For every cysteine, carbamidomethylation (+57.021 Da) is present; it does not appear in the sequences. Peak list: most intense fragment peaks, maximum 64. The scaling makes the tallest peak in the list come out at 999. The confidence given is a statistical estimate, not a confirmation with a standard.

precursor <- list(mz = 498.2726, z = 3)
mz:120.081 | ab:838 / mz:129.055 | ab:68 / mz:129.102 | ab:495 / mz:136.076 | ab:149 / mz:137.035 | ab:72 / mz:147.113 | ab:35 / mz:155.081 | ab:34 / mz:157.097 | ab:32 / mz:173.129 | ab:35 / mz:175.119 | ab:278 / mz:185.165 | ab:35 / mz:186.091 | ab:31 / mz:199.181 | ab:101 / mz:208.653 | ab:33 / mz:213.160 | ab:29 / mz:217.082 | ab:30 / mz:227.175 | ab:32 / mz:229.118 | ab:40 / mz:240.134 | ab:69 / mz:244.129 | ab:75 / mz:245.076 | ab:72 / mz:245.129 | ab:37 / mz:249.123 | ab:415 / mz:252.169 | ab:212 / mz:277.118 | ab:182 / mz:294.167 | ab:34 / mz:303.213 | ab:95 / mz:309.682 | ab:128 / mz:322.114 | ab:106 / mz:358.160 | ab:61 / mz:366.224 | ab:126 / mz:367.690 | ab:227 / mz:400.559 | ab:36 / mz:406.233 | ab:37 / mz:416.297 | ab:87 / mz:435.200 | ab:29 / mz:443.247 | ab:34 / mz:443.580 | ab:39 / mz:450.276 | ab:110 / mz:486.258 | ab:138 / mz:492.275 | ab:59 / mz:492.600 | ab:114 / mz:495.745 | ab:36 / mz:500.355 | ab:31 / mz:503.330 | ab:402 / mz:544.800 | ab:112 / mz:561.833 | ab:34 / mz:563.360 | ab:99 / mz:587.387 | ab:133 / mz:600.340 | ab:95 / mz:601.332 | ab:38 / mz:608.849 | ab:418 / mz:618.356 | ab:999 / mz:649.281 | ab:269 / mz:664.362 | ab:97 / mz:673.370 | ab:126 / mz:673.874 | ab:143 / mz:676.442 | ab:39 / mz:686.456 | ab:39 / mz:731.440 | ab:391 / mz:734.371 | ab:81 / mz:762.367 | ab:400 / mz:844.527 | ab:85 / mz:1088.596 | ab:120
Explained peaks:
imm F	120.081
y1	175.119
int II-CO	199.181
y3 2+	208.653
int DQ[+0.9840]-CO	217.082
int II	227.175
int ID	229.118
int KD	244.129
int DQ[+0.9840]	245.076
a2	249.123
y4 2+	252.169
b2	277.118
y2	303.213
y5 2+	309.682
int DQ[+0.9840]I	358.160
y6 2+	366.224
y10 3+	406.233
y3	416.297
int KDQ[+0.9840]I	486.258
p-NH3 3+	492.600
b8 2+	495.745
y4	503.330
y9 2+	544.800
y5-H2O	600.340
y5-NH3	601.332
y10 2+	608.849
y5	618.356
b5	649.281
y11-H2O 2+	664.362
y11 2+	673.370
y11 2+ isotope	673.874
y6	731.440
a6	734.371
b6	762.367
y7	844.527
y9	1088.596
Matches:
1. FEKDQ[+0.9840]IIDSLKR: near certain, 99%
Calculated mass: 1491.7933 Da; Cleavages seen: 10 of 11; Species: Homo sapiens; Measured neutral mass: 1491.796 Da

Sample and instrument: The sample was taken from Homo sapiens. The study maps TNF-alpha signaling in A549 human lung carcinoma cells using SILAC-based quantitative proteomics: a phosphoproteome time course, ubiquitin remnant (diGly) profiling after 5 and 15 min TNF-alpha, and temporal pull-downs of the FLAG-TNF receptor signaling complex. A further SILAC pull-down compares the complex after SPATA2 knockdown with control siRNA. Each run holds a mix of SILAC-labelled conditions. Sample details: strain: A549; material: cells; treatment: TNF-alpha; extract: FLAG-TNF receptor complex pull-down, in-gel digestion; method: SILAC labelling; fraction: 3. Digested with trypsin. Precursors were fragmented using HCD.